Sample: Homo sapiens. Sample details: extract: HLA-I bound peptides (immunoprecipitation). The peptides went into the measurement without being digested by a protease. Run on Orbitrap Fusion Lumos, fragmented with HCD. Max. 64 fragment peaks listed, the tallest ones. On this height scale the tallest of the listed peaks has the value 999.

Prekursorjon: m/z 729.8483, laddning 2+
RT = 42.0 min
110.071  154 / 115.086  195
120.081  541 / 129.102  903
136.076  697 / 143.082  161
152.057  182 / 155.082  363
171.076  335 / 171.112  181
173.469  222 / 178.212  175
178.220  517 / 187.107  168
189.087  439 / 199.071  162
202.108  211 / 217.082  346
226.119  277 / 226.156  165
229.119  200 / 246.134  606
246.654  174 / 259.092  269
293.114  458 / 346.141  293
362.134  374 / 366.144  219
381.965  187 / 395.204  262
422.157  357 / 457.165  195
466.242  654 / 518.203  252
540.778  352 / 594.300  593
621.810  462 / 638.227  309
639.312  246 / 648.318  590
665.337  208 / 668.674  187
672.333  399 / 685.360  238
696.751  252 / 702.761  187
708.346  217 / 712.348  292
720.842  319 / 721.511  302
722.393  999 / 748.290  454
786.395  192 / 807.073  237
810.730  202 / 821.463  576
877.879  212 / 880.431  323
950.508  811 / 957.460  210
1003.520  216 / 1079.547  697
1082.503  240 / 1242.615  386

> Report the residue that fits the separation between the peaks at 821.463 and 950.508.
The residue mass of glutamate (E) is 129.043, which matches the gap of 129.045.

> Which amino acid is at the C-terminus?
Y, that is, tyrosine.

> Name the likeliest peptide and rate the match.
DTYEEVKQAGRY - 99%

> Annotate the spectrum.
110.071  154 ? / 115.086  195 ?
120.081  541 ? / 129.102  903 ?
136.076  697 immonium Y / 143.082  161 ?
152.057  182 ? / 155.082  363 ?
171.076  335 ? / 171.112  181 ?
173.469  222 ? / 178.212  175 ?
178.220  517 ? / 187.107  168 ?
189.087  439 a2 / 199.071  162 b2-H2O
202.108  211 ? / 217.082  346 b2
226.119  277 ? / 226.156  165 ?
229.119  200 int EV / 246.134  606 ?
246.654  174 ? / 259.092  269 int EE
293.114  458 int YE / 346.141  293 ?
362.134  374 b3-H2O / 366.144  219 ?
381.965  187 ? / 395.204  262 y3
422.157  357 int YEE / 457.165  195 ?
466.242  654 y4 / 518.203  252 ?
540.778  352 ? / 594.300  593 y5
621.810  462 y10++ / 638.227  309 b5
639.312  246 b11++ / 648.318  590 ?
665.337  208 ? / 668.674  187 ?
672.333  399 y11++ / 685.360  238 ?
696.751  252 ? / 702.761  187 ?
708.346  217 ? / 712.348  292 ?
720.842  319 prec-H2O++ / 721.511  302 ?
722.393  999 y6 / 748.290  454 ?
786.395  192 ? / 807.073  237 ?
810.730  202 ? / 821.463  576 y7
877.879  212 ? / 880.431  323 ?
950.508  811 y8 / 957.460  210 ?
1003.520  216 ? / 1079.547  697 y9
1082.503  240 ? / 1242.615  386 y10